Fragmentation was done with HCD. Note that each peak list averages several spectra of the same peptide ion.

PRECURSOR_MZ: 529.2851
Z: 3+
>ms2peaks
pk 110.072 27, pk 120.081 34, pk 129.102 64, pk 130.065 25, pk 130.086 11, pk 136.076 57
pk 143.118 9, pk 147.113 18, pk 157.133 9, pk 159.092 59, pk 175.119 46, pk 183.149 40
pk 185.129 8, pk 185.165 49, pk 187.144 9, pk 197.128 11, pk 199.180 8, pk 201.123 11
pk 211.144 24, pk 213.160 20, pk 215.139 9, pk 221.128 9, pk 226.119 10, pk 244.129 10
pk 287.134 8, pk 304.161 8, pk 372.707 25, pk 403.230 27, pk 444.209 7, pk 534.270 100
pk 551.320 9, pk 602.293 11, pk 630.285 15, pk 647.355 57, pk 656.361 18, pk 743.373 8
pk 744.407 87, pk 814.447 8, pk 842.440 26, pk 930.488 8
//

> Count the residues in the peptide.
Number of residues: 13.

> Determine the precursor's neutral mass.
First m/z − 1.00728, then × 3: 1584.833 Da.

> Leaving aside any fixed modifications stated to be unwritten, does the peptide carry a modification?
No, there is none to report.

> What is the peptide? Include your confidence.
VLDKEAWPLMVER
P(correct): 99%
Close rivals: -

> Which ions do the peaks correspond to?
[(534.270, "y4+"), (744.407, "y6+"), (159.092, "imm W"), (647.355, "y5+"), (185.165, "a2+"), (175.119, "y1+"), (183.149, "int PL-CO"), (403.230, "y3+"), (842.440, "b7+"), (372.707, "y6++"), (211.144, "int PL"), (213.160, "b2+"), (656.361, "b6+"), (244.129, "int DK"), (304.161, "y2+"), (287.134, "y2-NH3+"), (930.488, "y7+"), (814.447, "a7+"), (444.209, "int DKEA")]

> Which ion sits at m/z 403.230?
m/z 403.230, ion y3+, the last 3 residues (VER), charge 1+.

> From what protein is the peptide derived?
Lipopolysaccharide heptosyltransferase 2 (waaF, P37692), residues 122 to 134.

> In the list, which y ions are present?
y1, y2, y3, y4, y5, y6 and y7.

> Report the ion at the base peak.
The signal at m/z 534.270 corresponds to y4+, namely the last 4 residues (MVER), charge 1+.